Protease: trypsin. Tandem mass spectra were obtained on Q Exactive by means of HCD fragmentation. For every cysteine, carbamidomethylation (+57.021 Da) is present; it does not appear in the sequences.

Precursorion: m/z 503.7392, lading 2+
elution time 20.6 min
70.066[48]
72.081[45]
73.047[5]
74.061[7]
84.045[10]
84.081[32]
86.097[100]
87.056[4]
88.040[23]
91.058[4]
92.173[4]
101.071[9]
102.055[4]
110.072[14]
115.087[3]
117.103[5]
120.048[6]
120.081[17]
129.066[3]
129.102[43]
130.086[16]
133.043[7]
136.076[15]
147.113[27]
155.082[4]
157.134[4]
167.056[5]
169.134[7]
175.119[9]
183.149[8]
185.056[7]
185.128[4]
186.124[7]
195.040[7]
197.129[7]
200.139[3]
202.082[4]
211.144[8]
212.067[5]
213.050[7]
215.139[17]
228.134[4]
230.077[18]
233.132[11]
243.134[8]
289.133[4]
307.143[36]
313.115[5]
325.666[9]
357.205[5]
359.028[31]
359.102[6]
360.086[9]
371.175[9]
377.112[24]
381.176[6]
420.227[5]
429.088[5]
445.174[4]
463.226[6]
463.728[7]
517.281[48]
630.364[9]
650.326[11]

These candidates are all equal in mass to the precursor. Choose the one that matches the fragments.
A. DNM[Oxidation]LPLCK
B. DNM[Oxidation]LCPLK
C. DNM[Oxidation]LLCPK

A fits best.

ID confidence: 99%
Identified fragments:
  70.066 P immonium
  84.081 K-17 immonium
  86.097 L/I immonium
  87.056 N immonium
  88.040 a1
  129.102 y1-18
  130.086 y1-17
  133.043 C(cam) immonium
  147.113 y1
  183.149 internal LP-28
  202.082 a2
  211.144 internal LP
  212.067 b2-18
  213.050 b2-17
  230.077 b2
  289.133 y2-18
  307.143 y2
  313.115 b3-64
  359.102 b3-18
  360.086 b3-17
  371.175 internal PLC
  377.112 b3
  420.227 y3
  517.281 y4
  630.364 y5